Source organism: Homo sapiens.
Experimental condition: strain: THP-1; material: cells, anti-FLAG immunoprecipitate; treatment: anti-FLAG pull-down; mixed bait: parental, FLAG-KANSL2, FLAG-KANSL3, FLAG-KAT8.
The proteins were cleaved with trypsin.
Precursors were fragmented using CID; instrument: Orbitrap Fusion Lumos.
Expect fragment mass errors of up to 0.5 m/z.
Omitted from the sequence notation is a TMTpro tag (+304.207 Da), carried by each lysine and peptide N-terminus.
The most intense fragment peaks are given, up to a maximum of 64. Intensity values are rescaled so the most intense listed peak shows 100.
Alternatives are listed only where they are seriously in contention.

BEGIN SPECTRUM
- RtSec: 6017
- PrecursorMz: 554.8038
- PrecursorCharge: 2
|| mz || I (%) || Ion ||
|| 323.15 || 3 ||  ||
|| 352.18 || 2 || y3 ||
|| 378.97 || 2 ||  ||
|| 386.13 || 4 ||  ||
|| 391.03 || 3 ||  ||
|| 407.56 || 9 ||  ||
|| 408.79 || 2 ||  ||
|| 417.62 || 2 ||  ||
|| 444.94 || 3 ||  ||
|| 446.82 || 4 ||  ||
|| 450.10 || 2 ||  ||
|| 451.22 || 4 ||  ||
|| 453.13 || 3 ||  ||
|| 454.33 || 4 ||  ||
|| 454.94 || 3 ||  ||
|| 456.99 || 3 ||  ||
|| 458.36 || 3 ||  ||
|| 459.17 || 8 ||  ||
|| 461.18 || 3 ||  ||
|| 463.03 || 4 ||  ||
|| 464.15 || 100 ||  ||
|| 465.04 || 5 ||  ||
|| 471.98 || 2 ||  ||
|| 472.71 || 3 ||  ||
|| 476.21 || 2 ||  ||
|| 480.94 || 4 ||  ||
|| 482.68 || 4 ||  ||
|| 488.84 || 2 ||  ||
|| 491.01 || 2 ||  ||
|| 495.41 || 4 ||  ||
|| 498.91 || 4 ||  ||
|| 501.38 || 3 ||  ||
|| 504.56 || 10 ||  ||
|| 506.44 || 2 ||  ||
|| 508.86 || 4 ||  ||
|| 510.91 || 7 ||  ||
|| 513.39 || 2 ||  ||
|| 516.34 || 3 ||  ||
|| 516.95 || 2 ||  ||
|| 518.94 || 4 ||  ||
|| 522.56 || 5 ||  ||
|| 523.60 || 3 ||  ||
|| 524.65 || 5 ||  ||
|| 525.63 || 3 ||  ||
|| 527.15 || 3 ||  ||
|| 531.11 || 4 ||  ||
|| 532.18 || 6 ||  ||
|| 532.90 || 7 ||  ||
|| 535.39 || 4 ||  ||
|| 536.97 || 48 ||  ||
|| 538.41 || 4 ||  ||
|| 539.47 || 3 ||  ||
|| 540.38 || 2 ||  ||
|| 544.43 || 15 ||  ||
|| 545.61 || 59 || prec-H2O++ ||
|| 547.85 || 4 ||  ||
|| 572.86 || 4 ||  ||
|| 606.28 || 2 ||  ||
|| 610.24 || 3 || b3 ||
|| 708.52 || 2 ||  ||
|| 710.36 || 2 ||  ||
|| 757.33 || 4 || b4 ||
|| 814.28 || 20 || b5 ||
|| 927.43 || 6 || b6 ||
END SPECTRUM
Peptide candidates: {"AAYFGIY": "55%"}
Neutral mass: 1107.593 Da